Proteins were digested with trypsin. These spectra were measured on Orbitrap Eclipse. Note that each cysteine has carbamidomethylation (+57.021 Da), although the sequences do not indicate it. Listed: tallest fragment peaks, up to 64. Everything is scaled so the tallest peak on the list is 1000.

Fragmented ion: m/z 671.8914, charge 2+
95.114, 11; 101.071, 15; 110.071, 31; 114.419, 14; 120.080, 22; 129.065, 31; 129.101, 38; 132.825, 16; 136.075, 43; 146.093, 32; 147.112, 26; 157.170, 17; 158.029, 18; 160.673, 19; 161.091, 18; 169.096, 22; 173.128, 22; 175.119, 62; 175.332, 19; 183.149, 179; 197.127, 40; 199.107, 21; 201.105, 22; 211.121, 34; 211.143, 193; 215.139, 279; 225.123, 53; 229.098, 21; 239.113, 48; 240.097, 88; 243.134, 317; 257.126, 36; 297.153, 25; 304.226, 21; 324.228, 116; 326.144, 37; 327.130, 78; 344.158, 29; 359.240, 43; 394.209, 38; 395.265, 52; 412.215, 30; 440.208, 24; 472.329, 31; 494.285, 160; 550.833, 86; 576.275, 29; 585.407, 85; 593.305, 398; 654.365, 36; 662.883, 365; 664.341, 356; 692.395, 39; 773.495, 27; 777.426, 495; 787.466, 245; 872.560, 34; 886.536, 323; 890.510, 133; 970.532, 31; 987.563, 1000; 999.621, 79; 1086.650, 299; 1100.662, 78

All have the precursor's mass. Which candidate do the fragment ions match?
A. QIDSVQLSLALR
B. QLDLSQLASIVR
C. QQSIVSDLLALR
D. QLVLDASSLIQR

Choice C, QQSIVSDLLALR. Counting the matched b and y ions gives 3 for A, 1 for B, 10 for C and 1 for D.

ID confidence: almost certain
Marked peaks:
* 662.883 = precursor-H2O++
* 886.536 = y8
* 1086.650 = y10
* 787.466 = y7
* 240.097 = b2-NH3
* 585.407 = y5
* 999.621 = y9
* 327.130 = b3-NH3
* 175.119 = y1
* 239.113 = b2-H2O
* 359.240 = y3
* 326.144 = b3-H2O
* 257.126 = b2
* 472.329 = y4
* 344.158 = b3
* 440.208 = b4-NH3
* 101.071 = a1
Probably co-isolated: ELLPLLAPSFSR, 2+, precursor 671.89. Ions: b2 243.134, y5 593.305, y6 664.341, y7 777.426, y8 890.510, y9 987.563